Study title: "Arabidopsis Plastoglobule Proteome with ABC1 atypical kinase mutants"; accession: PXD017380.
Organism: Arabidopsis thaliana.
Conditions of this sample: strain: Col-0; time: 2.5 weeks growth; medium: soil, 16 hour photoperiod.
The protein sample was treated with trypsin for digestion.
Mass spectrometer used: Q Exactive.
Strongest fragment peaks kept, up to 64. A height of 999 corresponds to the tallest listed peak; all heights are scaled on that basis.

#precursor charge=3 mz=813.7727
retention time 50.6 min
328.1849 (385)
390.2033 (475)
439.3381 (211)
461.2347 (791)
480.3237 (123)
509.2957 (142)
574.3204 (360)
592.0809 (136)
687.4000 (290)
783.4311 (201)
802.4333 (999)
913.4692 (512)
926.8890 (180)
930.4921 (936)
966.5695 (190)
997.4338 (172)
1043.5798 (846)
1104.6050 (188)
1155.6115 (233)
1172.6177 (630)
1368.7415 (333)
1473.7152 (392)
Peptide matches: {"DVILNNLALSDVELQDLIAGADK": 0.90}
Modified residues: none; Formula: C106H179N27O38; Precursor error: +2.4 ppm; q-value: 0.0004; Stretches of unproven order: D1-I3, L4-L9, S10-V12, G20-K23
What each peak is: 328.18 b3 | 390.20 y4 | 461.23 y5 | 574.32 y6 | 687.40 y7 | 802.43 y8 | 913.47 y9-NH3 | 930.49 y9 | 966.57 b9 | 1043.58 y10 | 1104.61 y21-NH3(2+) | 1155.61 y11-NH3 | 1172.62 y11 | 1473.72 y14